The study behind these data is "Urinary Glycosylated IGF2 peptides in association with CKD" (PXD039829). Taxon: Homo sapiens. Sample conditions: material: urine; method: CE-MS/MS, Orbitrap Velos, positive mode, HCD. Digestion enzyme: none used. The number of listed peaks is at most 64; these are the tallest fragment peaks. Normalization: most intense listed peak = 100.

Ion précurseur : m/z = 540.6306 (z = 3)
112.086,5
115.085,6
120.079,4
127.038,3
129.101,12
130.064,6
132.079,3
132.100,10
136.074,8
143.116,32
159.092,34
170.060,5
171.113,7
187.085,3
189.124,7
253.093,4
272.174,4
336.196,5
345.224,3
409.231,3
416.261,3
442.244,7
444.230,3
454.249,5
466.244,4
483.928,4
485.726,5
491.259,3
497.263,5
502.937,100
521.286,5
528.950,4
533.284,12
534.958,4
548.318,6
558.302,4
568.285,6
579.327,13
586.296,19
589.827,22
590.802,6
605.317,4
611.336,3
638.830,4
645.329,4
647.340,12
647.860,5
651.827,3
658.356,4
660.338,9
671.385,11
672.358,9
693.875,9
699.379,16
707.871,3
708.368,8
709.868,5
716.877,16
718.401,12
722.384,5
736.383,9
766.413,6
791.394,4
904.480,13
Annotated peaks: 132.100 = y1+ | 189.124 = y2+ | 416.261 = y4+ | 579.327 = y5+ | 589.827 = y10++ | 647.340 = y11++ | 483.928 = y12+++ | 171.113 = b2+ | 442.244 = b4+ | 586.296 = b6+ | 699.379 = b7+ | 521.286 = b9++ | 718.401 = y6-NH3+ | 904.480 = y7-NH3+ | 638.830 = y11-NH3++ | 716.877 = y12-NH3++ | 766.413 = y13-NH3++ | 568.285 = b6-H2O+ | 672.358 = b11-NH3++ | 707.871 = b12-NH3++ | 736.383 = b13-NH3++ | 143.116 = a2+ | 558.302 = a6+ | 671.385 = a7+ | 534.958 = prec-NH3+++ | 136.074 = imm Y | 159.092 = imm W
Leading candidate: AVRDGSLWRYRAGL
Posterior probability: 0.99
Calculated mass: 1618.8692 Da | Explained intensity: 51% | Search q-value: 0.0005 | Source protein: Extracellular superoxide dismutase [Cu-Zn] (SOD3, P08294) | Position in protein: 150-163 | Protein's organism: Homo sapiens | Precursor neutral mass: 1618.870 Da | Residues whose order the peaks leave open: A1-V2, G5-S6, W8-R9, R11-A12